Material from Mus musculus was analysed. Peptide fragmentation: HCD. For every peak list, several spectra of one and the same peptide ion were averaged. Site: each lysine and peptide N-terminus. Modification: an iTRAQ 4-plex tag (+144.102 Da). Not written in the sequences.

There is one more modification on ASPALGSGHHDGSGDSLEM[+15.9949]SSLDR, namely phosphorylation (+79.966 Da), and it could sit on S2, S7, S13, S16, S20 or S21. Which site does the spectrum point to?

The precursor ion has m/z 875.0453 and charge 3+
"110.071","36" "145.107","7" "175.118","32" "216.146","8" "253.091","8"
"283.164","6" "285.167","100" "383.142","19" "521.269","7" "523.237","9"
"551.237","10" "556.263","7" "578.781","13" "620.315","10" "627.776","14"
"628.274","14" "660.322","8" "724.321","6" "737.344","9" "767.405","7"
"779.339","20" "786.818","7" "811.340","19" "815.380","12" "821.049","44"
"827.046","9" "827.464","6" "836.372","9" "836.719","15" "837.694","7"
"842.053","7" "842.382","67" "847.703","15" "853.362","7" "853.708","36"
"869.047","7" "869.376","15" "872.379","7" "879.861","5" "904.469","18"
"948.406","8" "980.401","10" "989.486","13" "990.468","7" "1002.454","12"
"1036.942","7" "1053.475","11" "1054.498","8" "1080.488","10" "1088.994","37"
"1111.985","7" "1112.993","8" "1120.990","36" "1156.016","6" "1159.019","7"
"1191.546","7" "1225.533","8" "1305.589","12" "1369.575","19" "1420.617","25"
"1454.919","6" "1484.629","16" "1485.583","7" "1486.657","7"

The modification is assigned to S2: AS[+79.9663]PALGSGHHDGSGDSLEM[+15.9949]SSLDR. Judged by b2+ at 383.142, b4+ at 551.237 and y22++ at 1120.990, the fit is to S2 and not to S7. b2+ at 383.142, y22++ at 1120.990 and y13+ at 1369.575 can be explained by S2 but not by S13. It is S2, and not S16, that fits b2+ at 383.142, y22++ at 1120.990 and y13+ at 1369.575.

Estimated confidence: very high
Matched peaks: 110.071 (immonium H); 145.107 (intact tag); 175.118 (y1+); 216.146 (b1+); 253.091 (int. HD); 285.167 (b2-H3PO4+); 383.142 (b2+); 521.269 (b10-H3PO4++); 523.237 (a4+); 551.237 (b4+); 578.781 (b11-H3PO4++); 627.776 (b11++); 628.274 (b11++ M+1); 660.322 (y6-CH4SO+); 724.321 (y6+); 767.405 (b8-H3PO4+); 779.339 (y15-CH4SO++); 811.340 (y15++); 836.372 (y7-NH3+); 842.382 (precursor-H3PO4+++); 853.362 (y7+); 853.708 (precursor-CH4SO+++); 869.047 (precursor-H2O+++); 869.376 (precursor-NH3+++); 879.861 (y16++); 904.469 (b9-H3PO4+); 948.406 (y19-CH4SO++); 980.401 (y19++); 989.486 (y9-CH4SO+); 1002.454 (b9+); 1036.942 (y20++); 1053.475 (y9+); 1088.994 (y22-CH4SO++); 1111.985 (y22-H2O++); 1120.990 (y22++); 1225.533 (y11+); 1305.589 (y13-CH4SO+); 1369.575 (y13+); 1420.617 (y14-CH4SO+); 1484.629 (y14+)